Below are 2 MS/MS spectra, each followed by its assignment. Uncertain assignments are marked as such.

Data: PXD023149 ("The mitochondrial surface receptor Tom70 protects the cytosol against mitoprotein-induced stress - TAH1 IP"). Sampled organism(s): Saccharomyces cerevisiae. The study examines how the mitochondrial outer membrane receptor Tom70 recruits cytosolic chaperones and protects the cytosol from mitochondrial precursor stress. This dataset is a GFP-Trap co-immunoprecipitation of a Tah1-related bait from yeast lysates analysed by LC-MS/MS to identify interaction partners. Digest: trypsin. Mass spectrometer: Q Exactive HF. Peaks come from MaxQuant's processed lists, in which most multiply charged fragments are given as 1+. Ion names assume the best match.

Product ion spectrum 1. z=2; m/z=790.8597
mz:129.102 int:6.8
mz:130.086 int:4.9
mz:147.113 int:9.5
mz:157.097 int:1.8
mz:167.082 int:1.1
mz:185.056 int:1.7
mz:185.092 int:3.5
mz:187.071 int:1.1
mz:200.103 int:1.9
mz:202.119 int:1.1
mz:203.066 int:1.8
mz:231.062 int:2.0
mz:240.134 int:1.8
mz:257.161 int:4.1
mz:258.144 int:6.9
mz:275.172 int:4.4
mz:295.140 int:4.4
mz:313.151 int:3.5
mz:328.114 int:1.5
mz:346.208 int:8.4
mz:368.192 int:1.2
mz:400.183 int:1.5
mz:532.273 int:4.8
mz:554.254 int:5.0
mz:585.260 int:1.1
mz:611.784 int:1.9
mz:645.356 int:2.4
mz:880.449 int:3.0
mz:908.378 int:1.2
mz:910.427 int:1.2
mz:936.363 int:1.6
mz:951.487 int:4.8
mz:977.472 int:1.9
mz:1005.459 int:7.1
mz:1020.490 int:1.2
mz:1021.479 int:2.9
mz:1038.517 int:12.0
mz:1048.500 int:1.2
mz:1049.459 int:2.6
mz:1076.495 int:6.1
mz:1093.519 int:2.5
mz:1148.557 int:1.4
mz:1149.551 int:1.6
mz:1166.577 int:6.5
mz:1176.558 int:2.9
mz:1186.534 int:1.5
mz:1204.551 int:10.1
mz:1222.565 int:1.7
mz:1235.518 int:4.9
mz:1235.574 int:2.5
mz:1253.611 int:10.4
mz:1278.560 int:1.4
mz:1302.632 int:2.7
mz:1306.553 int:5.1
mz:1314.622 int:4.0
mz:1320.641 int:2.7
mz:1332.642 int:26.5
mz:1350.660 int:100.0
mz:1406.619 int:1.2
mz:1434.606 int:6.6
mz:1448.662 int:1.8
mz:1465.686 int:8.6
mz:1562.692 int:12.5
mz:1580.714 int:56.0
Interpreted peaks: -
Best candidate: unknown

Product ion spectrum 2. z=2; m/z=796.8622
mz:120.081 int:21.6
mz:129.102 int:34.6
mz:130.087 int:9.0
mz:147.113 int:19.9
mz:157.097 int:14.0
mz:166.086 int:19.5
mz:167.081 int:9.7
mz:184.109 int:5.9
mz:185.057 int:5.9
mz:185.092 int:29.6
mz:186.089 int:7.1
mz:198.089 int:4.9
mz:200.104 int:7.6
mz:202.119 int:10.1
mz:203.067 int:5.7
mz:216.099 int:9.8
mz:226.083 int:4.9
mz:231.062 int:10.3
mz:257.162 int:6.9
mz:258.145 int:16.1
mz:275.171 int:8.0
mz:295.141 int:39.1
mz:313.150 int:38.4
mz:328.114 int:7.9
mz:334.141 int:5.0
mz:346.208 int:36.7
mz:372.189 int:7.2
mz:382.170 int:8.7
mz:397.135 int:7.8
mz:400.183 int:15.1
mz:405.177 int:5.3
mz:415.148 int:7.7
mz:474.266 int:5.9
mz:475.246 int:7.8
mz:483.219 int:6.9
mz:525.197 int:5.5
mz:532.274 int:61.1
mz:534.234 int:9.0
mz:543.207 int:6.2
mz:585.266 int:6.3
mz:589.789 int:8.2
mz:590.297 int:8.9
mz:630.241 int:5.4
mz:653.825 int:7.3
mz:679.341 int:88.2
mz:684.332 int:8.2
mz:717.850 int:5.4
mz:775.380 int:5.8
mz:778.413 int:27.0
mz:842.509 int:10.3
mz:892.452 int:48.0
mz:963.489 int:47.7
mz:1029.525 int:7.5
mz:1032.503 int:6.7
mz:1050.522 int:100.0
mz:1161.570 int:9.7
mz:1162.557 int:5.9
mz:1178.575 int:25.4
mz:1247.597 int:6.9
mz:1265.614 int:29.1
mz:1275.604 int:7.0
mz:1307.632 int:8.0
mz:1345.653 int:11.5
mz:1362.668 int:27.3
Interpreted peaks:
- 147.113: y_1
- 275.171: y_2
- 346.208: y_3
- 475.246: y_4
- 532.274: y_5
- 679.341: y_6
- 778.413: y_7
- 892.452: y_8
- 963.489: y_9
- 1050.522: y_10
- 1178.575: y_11
- 589.789: y_11²⁺
- 1265.614: y_12
- 1362.668: y_13
- 231.062: b_2
- 328.114: b_3
- 415.148: b_4
- 543.207: b_5
- 630.241: b_6
- 129.102: y_1-H2O
- 130.087: y_1-NH3
- 257.162: y_2-H2O
- 258.145: y_2-NH3
- 1032.503: y_10-H2O
- 1161.570: y_11-NH3
- 1247.597: y_12-H2O
- 1345.653: y_13-NH3
- 397.135: b_4-H2O
- 525.197: b_5-H2O
- 203.067: a_2
- 157.097: internal PS-CO
- 167.081: internal PS-H2O
- 185.092: internal PS
- 186.089: internal AN
- 198.089: internal SQ-H2O
- 200.104: internal AQ
- 216.099: internal SQ
- 295.141: internal PSQ-H2O
- 313.150: internal PSQ
- 334.141: internal FGE
- 372.189: internal SANV
- 400.183: internal PSQS
- 405.177: internal FGEA
- 585.266: internal PSQSAN
- 120.081: immonium F
Best candidate: DDPSQSANVFGEAQK - 0.75; else another sequence or form - 0.25